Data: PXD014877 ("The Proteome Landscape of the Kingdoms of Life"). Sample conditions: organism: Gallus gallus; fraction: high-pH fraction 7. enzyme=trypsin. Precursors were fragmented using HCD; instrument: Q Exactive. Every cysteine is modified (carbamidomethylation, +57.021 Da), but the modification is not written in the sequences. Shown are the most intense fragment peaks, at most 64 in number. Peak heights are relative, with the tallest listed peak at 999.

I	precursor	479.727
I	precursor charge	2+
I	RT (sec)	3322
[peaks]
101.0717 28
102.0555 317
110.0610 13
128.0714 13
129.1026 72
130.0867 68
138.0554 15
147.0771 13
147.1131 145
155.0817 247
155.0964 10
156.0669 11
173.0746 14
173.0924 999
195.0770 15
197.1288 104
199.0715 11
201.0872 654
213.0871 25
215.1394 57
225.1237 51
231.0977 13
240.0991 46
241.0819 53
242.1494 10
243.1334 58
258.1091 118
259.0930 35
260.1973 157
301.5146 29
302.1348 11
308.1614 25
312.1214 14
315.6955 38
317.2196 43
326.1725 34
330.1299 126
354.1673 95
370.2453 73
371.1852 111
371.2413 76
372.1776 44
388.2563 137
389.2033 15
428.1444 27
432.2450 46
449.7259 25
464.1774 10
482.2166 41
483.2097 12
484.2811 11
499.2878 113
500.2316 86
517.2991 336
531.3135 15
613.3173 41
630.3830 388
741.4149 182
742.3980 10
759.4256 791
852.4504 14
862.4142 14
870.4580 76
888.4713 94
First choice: [Gln->pyro-Glu]-QSNDVDGLK
Match probability: 0.90
Chemical formula: C39H63N11O17; Share of listed intensity explained: 10%; Cleavages seen: 6 of 8
Peak identities: y2 (260.1973); y1 (147.1131); y1-H2O (129.1026); y1-NH3 (130.0867); y4 (432.2450); y7-NH3(2+) (372.1776); y3 (317.2196); immonium Q (101.0717); b4 (428.1444); y5 (531.3135); b2 (199.0715)